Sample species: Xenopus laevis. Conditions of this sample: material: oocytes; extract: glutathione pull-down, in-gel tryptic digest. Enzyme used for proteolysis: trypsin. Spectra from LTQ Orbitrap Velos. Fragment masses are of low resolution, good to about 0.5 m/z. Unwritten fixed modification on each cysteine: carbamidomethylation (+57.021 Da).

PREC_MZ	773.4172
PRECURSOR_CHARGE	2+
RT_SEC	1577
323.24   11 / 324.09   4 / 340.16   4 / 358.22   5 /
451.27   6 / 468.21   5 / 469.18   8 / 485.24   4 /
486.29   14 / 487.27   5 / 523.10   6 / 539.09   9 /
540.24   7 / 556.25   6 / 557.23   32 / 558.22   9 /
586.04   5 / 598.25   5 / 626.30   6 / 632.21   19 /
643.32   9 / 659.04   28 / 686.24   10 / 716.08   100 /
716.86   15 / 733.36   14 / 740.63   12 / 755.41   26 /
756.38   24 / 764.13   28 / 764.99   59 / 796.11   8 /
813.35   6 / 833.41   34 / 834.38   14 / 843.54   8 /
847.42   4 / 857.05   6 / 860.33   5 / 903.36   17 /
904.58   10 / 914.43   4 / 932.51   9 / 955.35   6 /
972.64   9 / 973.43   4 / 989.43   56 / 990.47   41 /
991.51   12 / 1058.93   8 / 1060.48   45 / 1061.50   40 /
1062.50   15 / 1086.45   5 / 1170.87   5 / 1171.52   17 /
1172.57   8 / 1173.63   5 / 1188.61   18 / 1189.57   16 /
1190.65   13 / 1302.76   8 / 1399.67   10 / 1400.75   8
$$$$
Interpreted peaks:
- 686.24: y6
- 833.41: y7
- 932.51: y8
- 1060.48: y10
- 1188.61: y11
- 659.04: y12++
- 716.08: y13++
- 358.22: b3
- 860.33: b8
- 1086.45: b10
- 1399.67: b13
- 914.43: y8-H2O
- 1171.52: y11-NH3
- 340.16: b3-H2O
- 468.21: b4-H2O
- 469.18: b4-NH3
- 539.09: b5-H2O
- 557.23: b5 or y5
- 989.43: y9 or b9
- 834.38: y7 isotope
- 1172.57: y11-NH3 isotope
- 1189.57: y11 isotope
- 1400.75: b13 isotope
Top candidate: DNKQAGVFEPTLVK (confidence 0.99)
Modifications: none
Chemical formula: C69H112N18O22
Matched intensity: 46%
Cleavages seen: 9 of 13
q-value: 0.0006
Neutral mass: 1544.820 Da
Residues the ladder does not order: A5-G6, E9-P10, T11-V13